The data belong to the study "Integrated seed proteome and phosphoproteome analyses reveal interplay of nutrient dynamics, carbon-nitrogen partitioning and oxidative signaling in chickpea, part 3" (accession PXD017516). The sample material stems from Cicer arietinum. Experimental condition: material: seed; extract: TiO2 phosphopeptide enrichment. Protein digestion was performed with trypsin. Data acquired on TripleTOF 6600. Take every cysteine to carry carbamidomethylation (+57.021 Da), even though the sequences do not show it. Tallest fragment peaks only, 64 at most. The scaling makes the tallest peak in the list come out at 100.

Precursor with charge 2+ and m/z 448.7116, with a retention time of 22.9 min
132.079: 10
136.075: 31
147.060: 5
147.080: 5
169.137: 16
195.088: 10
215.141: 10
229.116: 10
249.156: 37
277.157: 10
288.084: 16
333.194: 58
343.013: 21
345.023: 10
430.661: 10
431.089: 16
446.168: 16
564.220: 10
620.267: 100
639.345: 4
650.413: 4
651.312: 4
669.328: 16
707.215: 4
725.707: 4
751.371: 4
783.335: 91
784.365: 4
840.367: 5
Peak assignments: 136.075 = Imm-Y, 249.156 = a2, 277.157 = b2, 288.084 = GDD internal, 333.194 = y2, 620.267 = y5, 783.335 = y6
Candidate: LYGDDWK [good, 90%]
Precursor mass error: +1.2 ppm
Share of listed intensity explained: 63%
Cleavages seen: 3 of 6
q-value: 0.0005
Source protein: Inositol-tetrakisphosphate 1-kinase (LOC101510649, A0A1S2YTN9)
Protein positions: 59-65
Protein's organism: Cicer arietinum
Precursor neutral mass: 895.409 Da
Order not shown by the fragments: G3-D5, W6-K7